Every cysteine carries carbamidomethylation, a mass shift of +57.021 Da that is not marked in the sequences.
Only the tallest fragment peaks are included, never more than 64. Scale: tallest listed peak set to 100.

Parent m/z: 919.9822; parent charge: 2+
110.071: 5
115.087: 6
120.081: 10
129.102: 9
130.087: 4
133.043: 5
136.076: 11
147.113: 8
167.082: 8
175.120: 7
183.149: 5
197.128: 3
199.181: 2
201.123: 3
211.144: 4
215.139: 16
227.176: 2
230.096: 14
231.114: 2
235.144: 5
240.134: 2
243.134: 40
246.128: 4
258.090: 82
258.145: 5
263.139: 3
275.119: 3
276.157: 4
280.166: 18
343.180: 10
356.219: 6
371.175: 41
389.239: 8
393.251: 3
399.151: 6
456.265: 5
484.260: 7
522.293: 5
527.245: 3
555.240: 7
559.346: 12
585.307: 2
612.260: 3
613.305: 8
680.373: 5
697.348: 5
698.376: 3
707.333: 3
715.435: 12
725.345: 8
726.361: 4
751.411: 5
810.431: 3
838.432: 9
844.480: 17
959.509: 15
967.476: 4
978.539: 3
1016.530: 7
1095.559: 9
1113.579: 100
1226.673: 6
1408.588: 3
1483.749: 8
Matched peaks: y1 +K = 147.113, y2 +E = 276.157, y3 +I = 389.239, y5 +GI = 559.346, y7 +GV = 715.435, y8 +E = 844.480, y9 +N(+0.98) = 959.509, y10 +G = 1016.530, y11 +P = 1113.579, y12 +I = 1226.673, y14 +PC = 1483.749, b2 +LE = 243.134, b3 +L = 356.219, b5 +PC = 613.305, y1-18 = 129.102, y1-17 = 130.087, y2-18 = 258.145, y11-18 = 1095.559, a2 = 215.139, a5 = 585.307, internal-LP-28 = 183.149, internal-II-28 = 199.181, internal-LP = 211.144, internal-II = 227.176, internal-PC-28 = 230.096, internal-PC = 258.090, internal-LPC = 371.175, internal-PGN(+0.98)E = 399.151, internal-LPCI = 484.260, internal-PGN(+0.98)EGV = 555.240, Imm-C(cam) = 133.043
Match: LELPCIPGN(+0.98)EGVGIIEK
Assignment confidence: 99%
Chemical formula: C81H135N19O27S
Monoisotopic mass: 1837.9496 Da
Precursor error: +0.2 ppm
Explained intensity: 73%
Precursor neutral mass: 1837.950 Da

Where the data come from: Species in the dataset: Spodoptera frugiperda and Trichoplusia ni. Conditions of this sample: strain: Sf21; material: cells; extract: tryptic peptides, high pH reversed-phase prefractionated; method: MaxQuant Andromeda peak list, HCD FTMS. The protease used was trypsin. Peaks come from MaxQuant's processed lists, in which most multiply charged fragments are given as 1+.